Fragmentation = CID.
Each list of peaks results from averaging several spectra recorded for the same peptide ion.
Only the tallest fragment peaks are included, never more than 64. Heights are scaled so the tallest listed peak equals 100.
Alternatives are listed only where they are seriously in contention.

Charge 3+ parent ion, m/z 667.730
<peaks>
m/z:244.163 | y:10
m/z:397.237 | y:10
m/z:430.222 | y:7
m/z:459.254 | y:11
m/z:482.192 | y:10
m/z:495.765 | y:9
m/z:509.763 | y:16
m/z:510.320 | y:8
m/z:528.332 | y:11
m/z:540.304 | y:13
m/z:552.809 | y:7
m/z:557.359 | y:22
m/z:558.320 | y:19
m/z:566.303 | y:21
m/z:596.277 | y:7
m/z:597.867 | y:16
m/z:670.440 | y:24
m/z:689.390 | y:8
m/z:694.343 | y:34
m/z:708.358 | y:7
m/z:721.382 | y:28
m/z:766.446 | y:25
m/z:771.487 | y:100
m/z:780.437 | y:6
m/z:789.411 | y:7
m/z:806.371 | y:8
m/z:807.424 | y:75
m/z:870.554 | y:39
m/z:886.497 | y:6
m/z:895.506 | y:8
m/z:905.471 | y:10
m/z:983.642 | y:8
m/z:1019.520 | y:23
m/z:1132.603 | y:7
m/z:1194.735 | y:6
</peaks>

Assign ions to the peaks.
  244.163 y2
  482.192 TDHQ internal
  509.763 b9++
  557.359 y5
  597.867 y11++
  670.440 y6
  694.343 b6
  771.487 y7
  789.411 b7-H2O
  807.424 b7
  870.554 y8
  983.642 y9
  1194.735 y11

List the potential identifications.
VITDHQIPNLVTLSLLPK (near certain, 99%)

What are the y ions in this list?
y2, y5, y6, y7, y8, y9 and y11.

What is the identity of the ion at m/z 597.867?
The peak at m/z 597.867 is y11++: the last 11 residues (PNLVTLSLLPK), charge 2+.